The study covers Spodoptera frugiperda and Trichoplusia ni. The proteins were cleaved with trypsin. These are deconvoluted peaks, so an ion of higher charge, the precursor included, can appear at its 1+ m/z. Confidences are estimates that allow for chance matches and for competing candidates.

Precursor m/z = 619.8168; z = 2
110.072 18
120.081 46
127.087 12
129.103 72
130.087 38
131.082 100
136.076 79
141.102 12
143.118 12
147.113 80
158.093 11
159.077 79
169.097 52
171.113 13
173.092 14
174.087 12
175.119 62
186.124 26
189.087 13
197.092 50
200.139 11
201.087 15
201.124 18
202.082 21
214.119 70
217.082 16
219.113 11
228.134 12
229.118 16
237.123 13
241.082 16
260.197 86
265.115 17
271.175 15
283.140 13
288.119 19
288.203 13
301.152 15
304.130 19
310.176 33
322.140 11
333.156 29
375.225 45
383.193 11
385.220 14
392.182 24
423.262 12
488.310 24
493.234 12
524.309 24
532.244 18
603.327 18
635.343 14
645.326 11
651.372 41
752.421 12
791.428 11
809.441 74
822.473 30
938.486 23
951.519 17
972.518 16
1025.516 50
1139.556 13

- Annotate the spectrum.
  147.113	y1 +K
260.197	y2 +L
375.225	y3 +D
488.310	y4 +L
651.372	y5 +Y
752.421	y6 +T
809.441	y7 +G
938.486	y8 +E
1025.516	y9 +S
1139.556	y10 +N
214.119	b2 +VN
301.152	b3 +S
129.103	y1-H2O
130.087	y1-NH3
791.428	y7-H2O
197.092	b2-NH3
283.140	b3-H2O
186.124	a2
131.082	int(GT-CO)
159.077	int(GT)
174.087	int(NS-CO)
189.087	int(SE-CO)
201.124	int(LD-CO)
202.082	int(NS)
217.082	int(SE)
229.118	int(LD)
288.119	int(EGT)
304.130	int(GTY-H2O)
322.140	int(GTY)
392.182	int(YLD)
136.076	Y immonium

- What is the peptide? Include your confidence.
  VNSEGTYLDLK
Probability correct: 0.99
Could also be: -

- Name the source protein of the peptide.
  ubiquitinyl hydrolase 1 (LOC118274484, A0A9R0DTM8, Spodoptera frugiperda), residues 981 to 991; the same sequence is also encoded elsewhere (other genes: 2).

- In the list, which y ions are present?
  y1, y2, y3, y4, y5, y6, y7, y8, y9 and y10.

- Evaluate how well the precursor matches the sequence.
  The error is 0.0 ppm, given a calculated m/z of 619.8168.